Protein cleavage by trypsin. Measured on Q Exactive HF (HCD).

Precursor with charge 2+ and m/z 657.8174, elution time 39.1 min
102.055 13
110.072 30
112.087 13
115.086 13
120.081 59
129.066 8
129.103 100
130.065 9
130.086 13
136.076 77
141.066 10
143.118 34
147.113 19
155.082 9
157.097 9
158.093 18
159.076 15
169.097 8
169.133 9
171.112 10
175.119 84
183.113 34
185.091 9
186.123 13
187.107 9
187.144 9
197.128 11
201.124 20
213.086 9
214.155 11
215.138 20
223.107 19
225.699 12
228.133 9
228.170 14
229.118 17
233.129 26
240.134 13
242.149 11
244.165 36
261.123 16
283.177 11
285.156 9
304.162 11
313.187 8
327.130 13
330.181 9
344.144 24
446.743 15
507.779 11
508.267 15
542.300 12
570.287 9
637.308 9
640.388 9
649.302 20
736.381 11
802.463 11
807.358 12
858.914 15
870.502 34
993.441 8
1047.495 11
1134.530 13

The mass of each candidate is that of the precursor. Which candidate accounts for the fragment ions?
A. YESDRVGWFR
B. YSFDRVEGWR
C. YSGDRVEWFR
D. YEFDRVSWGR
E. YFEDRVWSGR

Answer: C
Ion types: b and y; matched: 4 for A, 1 for B, 7 for C, 1 for D and 1 for E.

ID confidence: 0.99
Ions assigned: 102.06 [imm E]; 112.09 [imm R-NH3]; 120.08 [imm F]; 136.08 [imm Y]; 158.09 [y1-NH3]; 175.12 [y1]; 223.11 [a2]; 446.74 [y6++]; 508.27 [y3]; 637.31 [y4]; 649.30 [p-NH3++]; 736.38 [y5]; 807.36 [b7]; 993.44 [b8]; 1047.50 [y8-NH3]; 1134.53 [y9-NH3]